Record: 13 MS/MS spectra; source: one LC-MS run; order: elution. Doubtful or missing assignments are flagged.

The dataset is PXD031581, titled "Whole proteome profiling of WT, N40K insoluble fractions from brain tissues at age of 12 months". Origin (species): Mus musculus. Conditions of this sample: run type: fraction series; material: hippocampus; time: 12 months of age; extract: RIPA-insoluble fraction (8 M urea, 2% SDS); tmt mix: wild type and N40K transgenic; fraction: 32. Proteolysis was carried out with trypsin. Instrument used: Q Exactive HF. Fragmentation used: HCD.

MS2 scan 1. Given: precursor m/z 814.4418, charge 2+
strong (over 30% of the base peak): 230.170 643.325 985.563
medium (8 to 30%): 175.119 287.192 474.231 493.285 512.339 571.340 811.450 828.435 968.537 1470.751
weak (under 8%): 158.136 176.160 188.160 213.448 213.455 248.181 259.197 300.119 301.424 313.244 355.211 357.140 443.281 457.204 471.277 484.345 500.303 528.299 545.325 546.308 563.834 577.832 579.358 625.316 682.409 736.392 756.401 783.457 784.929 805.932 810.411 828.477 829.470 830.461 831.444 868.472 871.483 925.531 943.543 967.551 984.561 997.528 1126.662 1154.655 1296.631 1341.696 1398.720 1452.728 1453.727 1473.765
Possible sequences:
1. [TMT6plex]-GPSGDPGK[TMT6plex]P[Oxidation]GER: likely
Precursor neutral mass: 1626.869 Da
Fragment matches: 175.119 y1+; 474.231 y4+; 985.563 y7+; 493.285 y7++; 1341.696 y11+; 287.192 b1+; 471.277 b3+; 528.299 b4+; 643.325 b5+; 1154.655 b8+; 577.832 b8++; 457.204 y4-NH3+; 871.483 y6-NH3+; 967.551 y7-H2O+; 968.537 y7-NH3+; 625.316 b5-H2O+; 259.197 a1+; 443.281 a3+; 500.303 a4+; 1126.662 a8+; 805.932 precursor-NH3++; 300.119 internal P[Oxidation]GE; 357.140 internal PSGD; 512.339 internal PGK[TMT6plex]; 682.409 internal PGK[TMT6plex]P[Oxidation]G; 811.450 internal PGK[TMT6plex]P[Oxidation]GE; 230.170 intact tag

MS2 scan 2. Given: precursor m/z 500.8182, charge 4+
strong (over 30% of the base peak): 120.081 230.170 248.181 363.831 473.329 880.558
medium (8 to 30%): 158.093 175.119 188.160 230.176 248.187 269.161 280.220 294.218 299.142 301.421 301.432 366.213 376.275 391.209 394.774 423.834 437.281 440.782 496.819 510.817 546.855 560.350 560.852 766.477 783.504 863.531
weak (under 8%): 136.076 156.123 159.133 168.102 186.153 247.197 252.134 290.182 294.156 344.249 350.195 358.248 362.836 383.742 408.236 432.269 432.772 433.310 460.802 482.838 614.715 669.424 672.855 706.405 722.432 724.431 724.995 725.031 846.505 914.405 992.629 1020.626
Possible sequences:
1. [TMT6plex]-K[TMT6plex]QTGFVPPGRPK[TMT6plex] picked at isotope +1: near certain
Elemental formula: C84[13C]12H158N21[15N]3O21
Monoisotopic mass: 1998.2347 Da
Species: Mus musculus
Precursor neutral mass: 1999.244 Da (M+1 peak)
Fragment matches: 376.275 y1+; 473.329 y2+; 783.504 y5+; 880.558 y6+; 440.782 y6++; 294.218 b1++; 358.248 b2++; 437.281 b4++; 1020.626 b5+; 510.817 b5++; 560.350 b6++; 669.424 y4-NH3+; 766.477 y5-NH3+; 383.742 y5-NH3++; 863.531 y6-NH3+; 432.269 y6-NH3++; 992.629 a5+; 252.134 internal PPG; 408.236 internal PPGR; 120.081 Imm-F; 230.170 intact tag; 432.772 y6-NH3++ isotope; 560.852 b6++ isotope

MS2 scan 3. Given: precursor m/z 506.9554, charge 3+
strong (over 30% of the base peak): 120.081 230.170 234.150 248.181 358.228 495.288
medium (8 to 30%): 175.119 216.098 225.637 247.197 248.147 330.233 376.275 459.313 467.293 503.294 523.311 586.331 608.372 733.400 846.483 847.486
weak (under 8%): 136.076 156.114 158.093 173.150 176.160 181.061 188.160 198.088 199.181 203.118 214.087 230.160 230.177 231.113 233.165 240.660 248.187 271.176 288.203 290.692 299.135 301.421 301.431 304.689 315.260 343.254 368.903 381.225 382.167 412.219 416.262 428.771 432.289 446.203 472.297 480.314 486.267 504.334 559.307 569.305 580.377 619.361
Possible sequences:
1. [TMT6plex]-QHLLFM[Oxidation]SQIR picked at isotope +1: near certain
Elemental formula: C65[13C]4H113N18[15N]O17S
Monoisotopic mass: 1516.8387 Da
Species: Mus musculus
Precursor neutral mass: 1517.844 Da (M+1 peak)
Fragment matches: 175.119 y1+; 288.203 y2+; 416.262 y3+; 503.294 y4+; 358.228 b1+; 495.288 b2+; 248.147 b2++; 608.372 b3+; 304.689 b3++; 158.093 y1-NH3+; 271.176 y2-NH3+; 486.267 y4-NH3+; 586.331 y5-CH4SO+; 733.400 y6-CH4SO+; 846.483 y7-CH4SO+; 330.233 a1+; 467.293 a2+; 580.377 a3+; 198.088 internal SQ-H2O; 216.098 internal SQ; 120.081 Imm-F; 230.170 intact tag; 847.486 y7-CH4SO+ isotope

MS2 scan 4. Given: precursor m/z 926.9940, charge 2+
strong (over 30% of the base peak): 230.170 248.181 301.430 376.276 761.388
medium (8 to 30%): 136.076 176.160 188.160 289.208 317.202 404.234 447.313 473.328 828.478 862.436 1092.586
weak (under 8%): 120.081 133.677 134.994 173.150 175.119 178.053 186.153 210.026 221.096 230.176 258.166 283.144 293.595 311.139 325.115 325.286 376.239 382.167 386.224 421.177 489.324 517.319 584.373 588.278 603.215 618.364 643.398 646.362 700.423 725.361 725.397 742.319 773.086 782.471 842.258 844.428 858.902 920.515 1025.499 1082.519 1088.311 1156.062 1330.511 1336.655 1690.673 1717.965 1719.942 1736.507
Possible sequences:
1. [TMT6plex]-SSLEDTYGAGD[Dehydrated]GLK[TMT6plex]: very likely
Elemental formula: C75[13C]8H131N17[15N]2O28
Monoisotopic mass: 1851.9620 Da
Precursor error: +6.2 ppm
Species: Mus musculus
Precursor neutral mass: 1851.973 Da
Fragment matches: 376.276 y1+; 643.398 y4+; 700.423 y5+; 828.478 y7+; 1092.586 y9+; 1336.655 y11+; 317.202 b1+; 404.234 b2+; 517.319 b3+; 646.362 b4+; 761.388 b5+; 862.436 b6+; 1025.499 b7+; 1082.519 b8+; 386.224 b2-H2O+; 844.428 b6-H2O+; 289.208 a1+; 376.239 a2+; 489.324 a3+; 618.364 a4+; 136.076 Imm-Y; 230.170 intact tag

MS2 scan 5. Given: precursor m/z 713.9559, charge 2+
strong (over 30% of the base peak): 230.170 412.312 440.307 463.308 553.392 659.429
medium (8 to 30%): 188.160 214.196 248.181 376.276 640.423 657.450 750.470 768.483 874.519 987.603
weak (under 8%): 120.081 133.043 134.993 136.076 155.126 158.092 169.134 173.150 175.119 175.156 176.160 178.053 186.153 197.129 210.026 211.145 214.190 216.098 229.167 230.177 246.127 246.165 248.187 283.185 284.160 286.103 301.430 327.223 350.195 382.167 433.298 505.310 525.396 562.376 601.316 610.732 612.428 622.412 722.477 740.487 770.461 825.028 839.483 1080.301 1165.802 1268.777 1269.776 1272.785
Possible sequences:
1. [TMT6plex]-PILSQPVSK[TMT6plex]: near certain
Elemental formula: C60[13C]8H117N13[15N]2O17
Monoisotopic mass: 1425.8961 Da
Precursor error: +0.8 ppm
Species: Mus musculus
Precursor neutral mass: 1425.897 Da
Fragment matches: 376.276 y1+; 463.308 y2+; 562.376 y3+; 659.429 y4+; 874.519 y6+; 987.603 y7+; 327.223 b1+; 440.307 b2+; 553.392 b3+; 640.423 b4+; 768.483 b5+; 770.461 y5-NH3+; 622.412 b4-H2O+; 750.470 b5-H2O+; 412.312 a2+; 525.396 a3+; 612.428 a4+; 740.487 a5+; 169.134 internal PV-CO; 197.129 internal PV; 216.098 internal SQ; 284.160 internal PVS; 230.170 intact tag

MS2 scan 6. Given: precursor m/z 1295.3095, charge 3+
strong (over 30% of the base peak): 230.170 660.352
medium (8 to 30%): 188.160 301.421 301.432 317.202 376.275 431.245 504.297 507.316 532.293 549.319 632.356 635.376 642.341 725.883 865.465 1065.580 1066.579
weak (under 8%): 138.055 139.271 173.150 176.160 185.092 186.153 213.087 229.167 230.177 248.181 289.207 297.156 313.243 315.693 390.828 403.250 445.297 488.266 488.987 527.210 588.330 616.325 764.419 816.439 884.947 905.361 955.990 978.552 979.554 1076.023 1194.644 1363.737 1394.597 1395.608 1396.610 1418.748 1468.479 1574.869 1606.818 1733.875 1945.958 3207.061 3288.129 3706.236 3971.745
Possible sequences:
1. [TMT6plex]-SNTQPSSC[Carbamidomethyl]SSEVSK[TMT6plex]PDGAGEGPAQSLTEQMK[TMT6plex] picked at isotope +2: likely
2. [TMT6plex]-SNTQPSSC[Carbamidomethyl]SSEVSK[TMT6plex]PDGAGEGPAQ[Deamidated]SLTEQMK[TMT6plex] picked at isotope +1: long shot
The extra dalton could be deamidation or an isotope peak.
Species: Mus musculus
Precursor neutral mass: 3882.907 Da (M+2 peak)
Fragment matches (best match): 376.275 y1+; 507.316 y2+; 635.376 y3+; 764.419 y4+; 865.465 y5+; 978.552 y6+; 1065.580 y7+; 1418.748 y11+; 317.202 b1+; 431.245 b2+; 532.293 b3+; 660.352 b4+; 1394.597 b11+; 642.341 b4-H2O+; 289.207 a1+; 403.250 a2+; 504.297 a3+; 632.356 a4+; 185.092 internal PS; 213.087 internal PD; 297.156 internal PAQ; 445.297 internal SK[TMT6plex]; 527.210 internal PDGAGE; 230.170 intact tag; 979.554 y6+ isotope; 1066.579 y7+ isotope; 1395.608 b11+ isotope; 1396.610 b11+ 2nd isotope

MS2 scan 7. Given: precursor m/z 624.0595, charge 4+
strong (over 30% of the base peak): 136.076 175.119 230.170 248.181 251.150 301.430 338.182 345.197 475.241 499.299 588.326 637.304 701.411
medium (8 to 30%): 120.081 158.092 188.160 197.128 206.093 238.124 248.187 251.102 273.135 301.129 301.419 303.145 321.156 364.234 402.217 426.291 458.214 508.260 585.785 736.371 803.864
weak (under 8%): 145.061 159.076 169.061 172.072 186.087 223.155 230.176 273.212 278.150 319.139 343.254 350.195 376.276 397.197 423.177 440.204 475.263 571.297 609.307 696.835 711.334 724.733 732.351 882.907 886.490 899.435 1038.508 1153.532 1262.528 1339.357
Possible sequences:
1. [TMT6plex]-DYEVYRDYSADGQLLHYR picked at isotope +1: near certain
Elemental formula: C109[13C]4H163N28[15N]O35
Monoisotopic mass: 2491.1971 Da
Species: Mus musculus
Precursor neutral mass: 2492.209 Da (M+1 peak)
Fragment matches: 175.119 y1+; 338.182 y2+; 475.241 y3+; 238.124 y3++; 588.326 y4+; 701.411 y5+; 886.490 y7+; 345.197 b1+; 508.260 b2+; 637.304 b3+; 736.371 b4+; 899.435 b5+; 585.785 b7++; 803.864 b11++; 158.092 y1-NH3+; 321.156 y2-NH3+; 458.214 y3-NH3+; 571.297 y4-NH3+; 1038.508 b6-NH3+; 1153.532 b7-NH3+; 609.307 a3+; 159.076 internal SA; 186.087 internal GQ; 223.155 internal LH-CO; 251.102 internal YS; 251.150 internal LH; 273.135 internal HY-CO; 301.129 internal HY; 364.234 internal LLH; 136.076 Imm-Y; 230.170 intact tag

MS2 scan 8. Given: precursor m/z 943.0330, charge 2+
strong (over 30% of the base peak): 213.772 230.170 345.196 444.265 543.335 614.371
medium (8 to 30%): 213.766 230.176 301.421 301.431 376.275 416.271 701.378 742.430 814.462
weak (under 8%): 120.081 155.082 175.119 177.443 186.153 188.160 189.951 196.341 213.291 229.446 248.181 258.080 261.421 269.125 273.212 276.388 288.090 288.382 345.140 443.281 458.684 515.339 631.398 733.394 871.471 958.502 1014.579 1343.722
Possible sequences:
1. [TMT6plex]-DVVAQESLLD[Dehydrated]GGNK[TMT6plex]: very likely
Elemental formula: C76[13C]8H139N19[15N]2O27
Monoisotopic mass: 1884.0358 Da
Precursor error: +8.3 ppm
Species: Mus musculus
Precursor neutral mass: 1884.051 Da
Fragment matches: 376.275 y1+; 701.378 y5+; 814.462 y6+; 1014.579 y8+; 345.196 b1+; 444.265 b2+; 543.335 b3+; 614.371 b4+; 742.430 b5+; 871.471 b6+; 958.502 b7+; 416.271 a2+; 515.339 a3+; 345.140 internal QES; 230.170 intact tag

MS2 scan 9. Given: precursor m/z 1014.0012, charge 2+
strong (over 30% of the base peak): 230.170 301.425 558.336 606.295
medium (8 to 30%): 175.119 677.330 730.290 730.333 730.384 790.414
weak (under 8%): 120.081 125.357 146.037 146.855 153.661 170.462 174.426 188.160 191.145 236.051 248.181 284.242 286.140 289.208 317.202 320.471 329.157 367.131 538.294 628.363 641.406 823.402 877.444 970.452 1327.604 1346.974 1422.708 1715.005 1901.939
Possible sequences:
1. [TMT6plex]-SSSDALSASFN[Deamidated]GDVLGNR: very likely
Elemental formula: C81[13C]4H136N23[15N]O33
Monoisotopic mass: 2025.9806 Da
Precursor error: +3.6 ppm
Species: Mus musculus
Precursor neutral mass: 2025.988 Da
Fragment matches: 175.119 y1+; 558.336 y5+; 730.384 y7+; 317.202 b1+; 606.295 b4+; 677.330 b5+; 790.414 b6+; 877.444 b7+; 329.157 y3-NH3+; 289.208 a1+; 120.081 Imm-F; 230.170 intact tag

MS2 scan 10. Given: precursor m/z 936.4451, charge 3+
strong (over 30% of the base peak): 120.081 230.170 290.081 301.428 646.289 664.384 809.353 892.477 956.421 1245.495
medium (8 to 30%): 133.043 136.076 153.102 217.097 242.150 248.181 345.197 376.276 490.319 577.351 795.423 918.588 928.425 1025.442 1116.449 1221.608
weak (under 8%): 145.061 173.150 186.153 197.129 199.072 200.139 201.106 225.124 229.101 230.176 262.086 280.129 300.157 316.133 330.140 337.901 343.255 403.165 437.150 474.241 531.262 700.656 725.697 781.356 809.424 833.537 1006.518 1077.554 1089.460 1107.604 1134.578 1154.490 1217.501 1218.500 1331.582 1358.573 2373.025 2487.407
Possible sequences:
1. [TMT6plex]-DEGDYFC[Carbamidomethyl]ELQVSGANPMSSNK[TMT6plex] picked at isotope +1: near certain
Elemental formula: C113[13C]8H186N28[15N]2O42S2
Monoisotopic mass: 2805.2991 Da
Species: Mus musculus
Precursor neutral mass: 2806.313 Da (M+1 peak)
Fragment matches: 376.276 y1+; 490.319 y2+; 577.351 y3+; 664.384 y4+; 795.423 y5+; 892.477 y6+; 1006.518 y7+; 1077.554 y8+; 1134.578 y9+; 1221.608 y10+; 345.197 b1+; 474.241 b2+; 531.262 b3+; 646.289 b4+; 809.353 b5+; 956.421 b6+; 1116.449 b7+; 1245.495 b8+; 1358.573 b9+; 781.356 a5+; 928.425 a6+; 1217.501 a8+; 145.061 internal SG; 201.106 internal PM-CO; 229.101 internal PM; 242.150 internal LQ; 262.086 internal C[Carbamidomethyl]E-CO; 290.081 internal C[Carbamidomethyl]E; 316.133 internal PMS; 330.140 internal SGAN; 403.165 internal C[Carbamidomethyl]EL; 437.150 internal FC[Carbamidomethyl]E; 120.081 Imm-F; 133.043 Imm-C(cam); 136.076 Imm-Y; 230.170 intact tag; 1218.500 a8+ isotope

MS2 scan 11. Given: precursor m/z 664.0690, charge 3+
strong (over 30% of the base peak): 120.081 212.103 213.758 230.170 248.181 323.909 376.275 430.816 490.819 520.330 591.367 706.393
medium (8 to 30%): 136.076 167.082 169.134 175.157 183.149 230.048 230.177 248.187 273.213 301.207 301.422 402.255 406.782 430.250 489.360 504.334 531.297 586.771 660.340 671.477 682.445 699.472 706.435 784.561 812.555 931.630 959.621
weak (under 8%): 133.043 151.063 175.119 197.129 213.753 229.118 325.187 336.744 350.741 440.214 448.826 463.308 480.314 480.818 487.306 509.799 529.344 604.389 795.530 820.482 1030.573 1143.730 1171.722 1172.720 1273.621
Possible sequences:
1. [TMT6plex]-RTLVLFPNIDAGSK[TMT6plex] picked at isotope +1: near certain
Elemental formula: C85[13C]8H155N21[15N]2O24
Monoisotopic mass: 1988.1824 Da
Species: Mus musculus
Precursor neutral mass: 1989.185 Da (M+1 peak)
Fragment matches: 376.275 y1+; 463.308 y2+; 520.330 y3+; 591.367 y4+; 706.393 y5+; 1030.573 y8+; 699.472 b4+; 812.555 b5+; 406.782 b5++; 959.621 b6+; 480.314 b6++; 682.445 b4-NH3+; 795.530 b5-NH3+; 671.477 a4+; 784.561 a5+; 931.630 a6+; 325.187 internal PNI; 440.214 internal PNID; 120.081 Imm-F; 230.170 intact tag; 480.818 b6++ isotope

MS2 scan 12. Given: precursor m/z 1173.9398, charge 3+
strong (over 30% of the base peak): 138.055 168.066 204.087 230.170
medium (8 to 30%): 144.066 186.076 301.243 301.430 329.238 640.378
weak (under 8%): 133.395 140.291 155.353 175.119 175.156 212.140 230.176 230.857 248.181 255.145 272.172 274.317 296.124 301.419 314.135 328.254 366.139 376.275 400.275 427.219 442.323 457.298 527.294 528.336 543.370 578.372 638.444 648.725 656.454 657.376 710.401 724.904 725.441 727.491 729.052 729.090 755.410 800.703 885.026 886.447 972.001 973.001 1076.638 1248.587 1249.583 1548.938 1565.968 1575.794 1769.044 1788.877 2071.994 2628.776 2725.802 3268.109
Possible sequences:
1. [TMT6plex]-VQAENDFGK[TMT6plex]GPEPDTIIGYSGEDLPSAPR picked at isotope +2: very likely
Elemental formula: C149[13C]8H243N37[15N]2O52
Monoisotopic mass: 3516.7778 Da
Species: Mus musculus
Precursor neutral mass: 3518.798 Da (M+2 peak)
Fragment matches: 175.119 y1+; 272.172 y2+; 527.294 y5+; 640.378 y6+; 755.410 y7+; 1248.587 y12+; 1575.794 y15+; 329.238 b1+; 457.298 b2+; 528.336 b3+; 657.376 b4+; 886.447 b6+; 972.001 b14++; 255.145 y2-NH3+; 301.243 a1+; 230.170 intact tag; 1249.583 y12+ isotope

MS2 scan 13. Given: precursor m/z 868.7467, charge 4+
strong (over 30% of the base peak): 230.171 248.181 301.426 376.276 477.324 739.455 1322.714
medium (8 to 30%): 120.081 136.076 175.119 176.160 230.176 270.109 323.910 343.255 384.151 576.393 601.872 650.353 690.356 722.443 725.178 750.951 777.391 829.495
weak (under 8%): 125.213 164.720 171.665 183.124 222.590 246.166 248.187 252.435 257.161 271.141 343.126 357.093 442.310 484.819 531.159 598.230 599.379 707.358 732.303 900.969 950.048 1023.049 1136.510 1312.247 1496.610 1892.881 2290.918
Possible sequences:
1. [TMT6plex]-GPK[TMT6plex]GLGFSIAGGVGNQHIPGDNSIYVTK[TMT6plex] picked at isotope +1: very likely
Elemental formula: C148[13C]12H255N38[15N]3O44
Monoisotopic mass: 3469.9290 Da
Precursor neutral mass: 3470.958 Da (M+1 peak)
Fragment matches: 376.276 y1+; 477.324 y2+; 576.393 y3+; 739.455 y4+; 1322.714 y10+; 484.819 b6++; 601.872 b8++; 722.443 b11++; 750.951 b12++; 950.048 b16++; 270.109 internal PGD; 271.141 internal VGN; 384.151 internal PGDN; 120.081 Imm-F; 136.076 Imm-Y; 230.171 intact tag